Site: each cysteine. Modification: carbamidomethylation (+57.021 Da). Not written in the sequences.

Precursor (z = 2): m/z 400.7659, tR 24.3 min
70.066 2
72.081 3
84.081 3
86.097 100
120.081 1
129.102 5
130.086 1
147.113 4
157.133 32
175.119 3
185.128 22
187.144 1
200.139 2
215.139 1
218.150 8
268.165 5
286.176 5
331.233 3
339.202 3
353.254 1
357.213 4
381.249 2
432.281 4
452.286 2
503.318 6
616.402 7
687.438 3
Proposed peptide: LALATIAK
Chance of being right: 99%
Mods: none | Elemental formula: C37H69N9O10 | Theoretical neutral mass: 799.5167 Da | Precursor error: +0.6 ppm | Matched intensity: 94% | Organism: Aliivibrio salmonicida | Neutral mass: 799.517 Da
Identified fragments:
- imm K-NH3, 84.081
- imm L/I, 86.097
- y1-H2O, 129.102
- y1-NH3, 130.086
- y1, 147.113
- a2, 157.133
- b2, 185.128
- internal TI-CO, 187.144
- y2-H2O, 200.139
- internal TI, 215.139
- y2, 218.150
- internal LAT-H2O, 268.165
- internal LAT, 286.176
- y3, 331.233
- internal ALAT, 357.213
- y4, 432.281
- b5-H2O, 452.286
- y5, 503.318
- y6, 616.402
- y7, 687.438

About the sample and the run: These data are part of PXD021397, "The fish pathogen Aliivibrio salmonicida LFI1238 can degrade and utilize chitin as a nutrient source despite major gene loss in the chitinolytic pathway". This sample is of Aliivibrio salmonicida LFI1238 origin. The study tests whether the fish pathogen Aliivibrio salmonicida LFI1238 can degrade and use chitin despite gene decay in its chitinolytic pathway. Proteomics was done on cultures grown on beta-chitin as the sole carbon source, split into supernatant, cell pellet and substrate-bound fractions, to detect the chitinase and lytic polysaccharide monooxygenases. Experimental condition: strain: LFI1238; medium: minimal medium with 1% beta-chitin as sole carbon source; time: mid-exponential phase. The protein sample was treated with trypsin for digestion. Recorded with HCD fragmentation (instrument: Q Exactive).